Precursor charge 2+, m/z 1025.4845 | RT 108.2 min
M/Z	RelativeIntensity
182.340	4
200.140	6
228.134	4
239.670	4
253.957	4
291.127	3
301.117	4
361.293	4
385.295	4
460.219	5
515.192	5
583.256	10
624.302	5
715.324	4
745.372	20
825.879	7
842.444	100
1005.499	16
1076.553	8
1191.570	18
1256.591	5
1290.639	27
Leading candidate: NLC(+57.02)DSGIVDAYPPLC(+57.02)DIK
Posterior probability: 90%
Modifications: carbamidomethylation on C3 and carbamidomethylation on C15
Chemical formula: C88H140N22O30S2
Calculated monoisotopic mass: 2048.9547 Da
Mass error: -0.1 ppm
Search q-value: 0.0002
Protein: Methionine aminopeptidase 2 (NEMVEDRAFT_v1g181577, A7RT23)
Protein positions: 371-388
Neutral mass: 2048.954 Da
What each peak is: 200.140 -> a2; 228.134 -> b2; 583.256 -> PPLC(+57.02)D internal; 842.444 -> y7; 1005.499 -> y8; 1076.553 -> y9; 1191.570 -> y10; 1290.639 -> y11

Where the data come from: The origin of the sample is Nematostella vectensis. Enzyme used for proteolysis: trypsin. The instrument in this experiment was Q Exactive; ions were fragmented by HCD.